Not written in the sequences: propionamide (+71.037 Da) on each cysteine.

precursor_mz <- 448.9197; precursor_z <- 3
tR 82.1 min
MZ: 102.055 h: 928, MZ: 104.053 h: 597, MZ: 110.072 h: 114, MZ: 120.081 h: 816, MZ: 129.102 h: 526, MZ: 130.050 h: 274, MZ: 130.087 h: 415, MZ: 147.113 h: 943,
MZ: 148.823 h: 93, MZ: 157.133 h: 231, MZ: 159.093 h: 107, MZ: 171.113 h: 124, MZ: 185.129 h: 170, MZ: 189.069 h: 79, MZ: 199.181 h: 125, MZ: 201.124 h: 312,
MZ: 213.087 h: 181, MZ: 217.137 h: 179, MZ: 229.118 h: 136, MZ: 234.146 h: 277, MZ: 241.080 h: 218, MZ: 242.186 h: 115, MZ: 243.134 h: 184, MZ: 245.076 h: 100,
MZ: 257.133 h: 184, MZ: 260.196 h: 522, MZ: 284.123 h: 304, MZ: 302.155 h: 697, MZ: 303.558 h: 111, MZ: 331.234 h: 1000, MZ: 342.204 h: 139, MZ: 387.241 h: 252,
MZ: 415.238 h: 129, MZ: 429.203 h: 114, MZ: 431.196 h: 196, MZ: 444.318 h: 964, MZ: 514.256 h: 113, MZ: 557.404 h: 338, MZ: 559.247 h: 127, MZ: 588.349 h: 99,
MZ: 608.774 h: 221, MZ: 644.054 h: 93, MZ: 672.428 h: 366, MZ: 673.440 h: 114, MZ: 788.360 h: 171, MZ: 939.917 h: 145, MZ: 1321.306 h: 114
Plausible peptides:
1. LGMLEEDLLALK	almost certain, 99%
Modifications: none | Elemental formula: C60H105N13O19S | Precursor mass error: +0.2 ppm | Bond coverage: 9 of 11 | Protein match: 3-hydroxyisobutyryl-CoA hydrolase, mitochondrial (HIBCH, Q2HJ73) | Observed mass: 1343.737 Da
Fragment assignments:
  147.113 y(1)
  260.196 y(2)
  331.234 y(3)
  444.318 y(4)
  557.404 y(5)
  672.428 y(6)
  171.113 b(2)
  302.155 b(3)
  415.238 b(4)
  788.360 b(7)
  129.102 y(1)-H2O
  130.087 y(1)-NH3
  242.186 y(2)-H2O
  387.241 a(4)
  157.133 int LA-CO
  185.129 int LA
  189.069 int GM
  201.124 int DL-CO
  229.118 int DL
  243.134 int LE
  245.076 int ED
  342.204 int DLL
  431.196 int GMLE
  102.055 E immonium
  104.053 M immonium

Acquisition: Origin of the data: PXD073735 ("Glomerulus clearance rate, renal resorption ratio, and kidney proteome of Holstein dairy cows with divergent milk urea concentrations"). Material from Bos taurus was analysed. Recorded for this sample: strain: German Holstein; material: kidney cortex and medulla; medium: total mixed ration, 15% crude protein. Peptides were produced with trypsin as the protease. Source instrument: Q Exactive HF.